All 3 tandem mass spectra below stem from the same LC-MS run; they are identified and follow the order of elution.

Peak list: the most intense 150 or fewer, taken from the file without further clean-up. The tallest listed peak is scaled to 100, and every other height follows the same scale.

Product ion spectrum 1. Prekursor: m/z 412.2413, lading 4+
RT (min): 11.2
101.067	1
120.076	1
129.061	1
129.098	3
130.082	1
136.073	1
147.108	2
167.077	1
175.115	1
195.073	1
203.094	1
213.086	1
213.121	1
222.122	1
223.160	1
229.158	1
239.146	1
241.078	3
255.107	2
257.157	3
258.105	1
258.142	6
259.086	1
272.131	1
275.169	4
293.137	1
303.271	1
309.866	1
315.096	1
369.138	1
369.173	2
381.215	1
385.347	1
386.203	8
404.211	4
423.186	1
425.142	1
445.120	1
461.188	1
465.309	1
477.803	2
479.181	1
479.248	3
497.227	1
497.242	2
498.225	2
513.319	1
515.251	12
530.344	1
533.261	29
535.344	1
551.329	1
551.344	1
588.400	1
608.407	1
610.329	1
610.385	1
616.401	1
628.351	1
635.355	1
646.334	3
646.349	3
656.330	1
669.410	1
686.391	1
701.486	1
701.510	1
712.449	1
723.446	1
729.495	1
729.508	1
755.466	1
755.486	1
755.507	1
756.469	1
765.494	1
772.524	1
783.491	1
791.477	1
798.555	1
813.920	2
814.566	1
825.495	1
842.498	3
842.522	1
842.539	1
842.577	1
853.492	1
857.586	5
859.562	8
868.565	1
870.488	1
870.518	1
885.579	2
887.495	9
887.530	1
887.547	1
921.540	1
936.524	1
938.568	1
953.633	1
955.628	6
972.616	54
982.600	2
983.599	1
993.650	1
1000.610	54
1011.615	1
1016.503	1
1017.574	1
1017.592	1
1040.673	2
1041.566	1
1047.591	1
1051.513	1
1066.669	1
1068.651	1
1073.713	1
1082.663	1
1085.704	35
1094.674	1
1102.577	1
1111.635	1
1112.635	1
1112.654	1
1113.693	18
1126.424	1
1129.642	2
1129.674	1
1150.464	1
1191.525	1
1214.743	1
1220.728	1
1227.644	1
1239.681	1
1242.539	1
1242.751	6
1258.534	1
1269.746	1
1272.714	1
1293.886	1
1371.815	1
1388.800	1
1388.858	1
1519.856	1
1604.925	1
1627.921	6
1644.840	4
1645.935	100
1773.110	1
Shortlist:
1. DRIKRAFLIEEQK (almost certain)
Modified residues: none
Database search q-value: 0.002
Organism: Homo sapiens
Annotated peaks: imm(Q) (101.067) | y1-18 (129.098) | y1-17 (130.082) | y1 (147.108) | b2-17 (255.107) | b4^2 (257.157) | y2-17 (258.142) | b2 (272.131) | y2 (275.169) | y3-18 (386.203) | y3 (404.211) | b4 (513.319) | y4-18 (515.251) | y4 (533.261) | y5 (646.334) | b5 (669.410) | b11^2 (686.391) | b6-17 (723.446) | b7-17 (870.488) | b7 (887.495) | b8-18 (982.600) | b8-18 isotope (983.599) | b8 (1000.610) | b9 (1113.693) | a10 (1214.743) | b10 (1242.751) | b11 (1371.815) | parent (1645.935)

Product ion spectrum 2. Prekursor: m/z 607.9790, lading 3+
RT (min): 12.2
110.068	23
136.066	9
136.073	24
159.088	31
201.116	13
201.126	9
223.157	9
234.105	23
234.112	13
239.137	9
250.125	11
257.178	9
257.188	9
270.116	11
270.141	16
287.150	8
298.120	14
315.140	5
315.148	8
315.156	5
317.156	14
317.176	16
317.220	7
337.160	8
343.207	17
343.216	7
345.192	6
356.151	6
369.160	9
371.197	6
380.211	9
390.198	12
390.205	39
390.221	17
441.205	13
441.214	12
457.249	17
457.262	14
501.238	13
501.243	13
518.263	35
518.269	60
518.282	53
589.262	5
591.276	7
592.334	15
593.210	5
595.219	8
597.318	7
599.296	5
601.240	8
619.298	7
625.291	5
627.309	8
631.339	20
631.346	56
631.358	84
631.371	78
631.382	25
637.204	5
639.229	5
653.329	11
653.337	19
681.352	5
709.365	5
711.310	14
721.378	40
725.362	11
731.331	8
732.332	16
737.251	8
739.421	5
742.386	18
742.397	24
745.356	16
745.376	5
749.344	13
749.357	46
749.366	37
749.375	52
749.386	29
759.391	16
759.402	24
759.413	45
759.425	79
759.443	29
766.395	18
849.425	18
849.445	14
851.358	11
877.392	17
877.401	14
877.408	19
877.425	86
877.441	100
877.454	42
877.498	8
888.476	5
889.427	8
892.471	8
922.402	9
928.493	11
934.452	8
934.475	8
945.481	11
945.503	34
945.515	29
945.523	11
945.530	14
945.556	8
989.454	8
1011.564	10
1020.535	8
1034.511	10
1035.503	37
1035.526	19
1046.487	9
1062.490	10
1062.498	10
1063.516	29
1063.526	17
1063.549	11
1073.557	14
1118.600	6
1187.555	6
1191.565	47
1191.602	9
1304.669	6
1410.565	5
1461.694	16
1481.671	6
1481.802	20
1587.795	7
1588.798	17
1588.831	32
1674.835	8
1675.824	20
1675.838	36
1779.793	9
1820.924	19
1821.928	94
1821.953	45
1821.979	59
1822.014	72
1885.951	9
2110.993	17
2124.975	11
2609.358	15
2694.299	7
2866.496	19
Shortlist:
1. SVRNYEQWQLQRSQ (almost certain)
Modified residues: none
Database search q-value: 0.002
Organism: Homo sapiens
Annotated peaks: imm(Y) (136.073) | y2 (234.105) | b3 (343.207) | y6-18^2 (371.197) | y6^2 (380.211) | y3 (390.205) | b4 (457.249) | y4-17 (501.243) | y4 (518.269) | y5 (631.358) | b6-18 (731.331) | b6-17 (732.332) | y6-17 (742.386) | b6 (749.357) | y6 (759.413) | a7 (849.425) | b7 (877.408) | y7-17 (928.493) | y7 (945.481) | a8 (1035.503) | b8-17 (1046.487) | b8 (1063.516) | y8 (1073.557) | b9 (1191.565) | b10 (1304.669) | y11-18 (1461.694) | b12 (1588.798) | b13 (1675.824)

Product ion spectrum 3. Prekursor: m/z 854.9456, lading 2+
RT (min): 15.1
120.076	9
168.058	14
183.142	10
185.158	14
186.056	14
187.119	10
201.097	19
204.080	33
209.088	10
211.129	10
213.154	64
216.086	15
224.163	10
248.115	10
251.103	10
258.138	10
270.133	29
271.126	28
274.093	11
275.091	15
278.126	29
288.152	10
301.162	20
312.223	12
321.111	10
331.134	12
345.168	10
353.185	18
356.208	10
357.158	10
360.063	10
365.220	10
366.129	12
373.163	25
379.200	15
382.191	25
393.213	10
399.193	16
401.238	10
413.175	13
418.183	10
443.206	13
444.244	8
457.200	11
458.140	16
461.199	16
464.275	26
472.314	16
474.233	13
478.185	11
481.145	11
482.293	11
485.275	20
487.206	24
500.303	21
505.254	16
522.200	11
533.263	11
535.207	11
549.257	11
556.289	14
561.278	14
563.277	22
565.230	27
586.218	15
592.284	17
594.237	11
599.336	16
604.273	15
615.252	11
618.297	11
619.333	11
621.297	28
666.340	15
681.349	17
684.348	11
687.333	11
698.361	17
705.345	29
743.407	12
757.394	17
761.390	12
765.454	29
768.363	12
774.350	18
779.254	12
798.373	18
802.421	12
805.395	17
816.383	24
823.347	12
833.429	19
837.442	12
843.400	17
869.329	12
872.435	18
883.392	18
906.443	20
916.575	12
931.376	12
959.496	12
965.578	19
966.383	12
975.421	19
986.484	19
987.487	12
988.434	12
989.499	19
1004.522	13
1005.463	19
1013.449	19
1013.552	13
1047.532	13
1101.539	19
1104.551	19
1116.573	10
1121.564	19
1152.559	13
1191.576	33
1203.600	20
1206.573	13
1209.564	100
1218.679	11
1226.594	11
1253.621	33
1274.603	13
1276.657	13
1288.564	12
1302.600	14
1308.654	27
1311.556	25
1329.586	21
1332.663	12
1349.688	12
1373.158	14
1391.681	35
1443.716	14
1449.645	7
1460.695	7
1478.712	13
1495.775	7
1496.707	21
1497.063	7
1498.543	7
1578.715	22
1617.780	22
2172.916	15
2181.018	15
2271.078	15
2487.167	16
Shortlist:
1. IVSTVGFGDQINKEDS (almost certain)
Modified residues: none
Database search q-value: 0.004
Organism: Homo sapiens
Annotated peaks: a2 (185.158) | b2 (213.154) | b4 (401.238) | y4-17 (461.199) | a5 (472.314) | b5-18 (482.293) | int. INKE (485.275) | b5 (500.303) | y5 (592.284) | y6-18 (687.333) | y6 (705.345) | b8-18 (743.407) | y15^2 (798.373) | b15^2 (802.421) | y7-17 (816.383) | y7 (833.429) | y8-17 (931.376) | b10-18 (986.484) | b10-18 isotope (987.487) | y9-17 (988.434) | b10 (1004.522) | y9 (1005.463) | y10 (1152.559) | y11-18 (1191.576) | y11 (1209.564) | y12 (1308.654) | y13-18 (1391.681) | y14-18 (1478.712) | y14 (1496.707) | y15-17 (1578.715)

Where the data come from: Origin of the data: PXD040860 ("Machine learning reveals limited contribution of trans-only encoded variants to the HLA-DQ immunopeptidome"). The specimen is from Homo sapiens. Recorded for this sample: run type: fraction series; strain: IHW09061; material: HLA-homozygous B lymphoblastoid cells; medium: RPMI with 15% fetal bovine serum and sodium pyruvate; extract: HLA-DQ-bound peptides (SPVL3 antibody affinity eluate); fraction: RP-HPLC fraction 19. Prep note: protease digestion skipped. The instrument was TripleTOF 5600.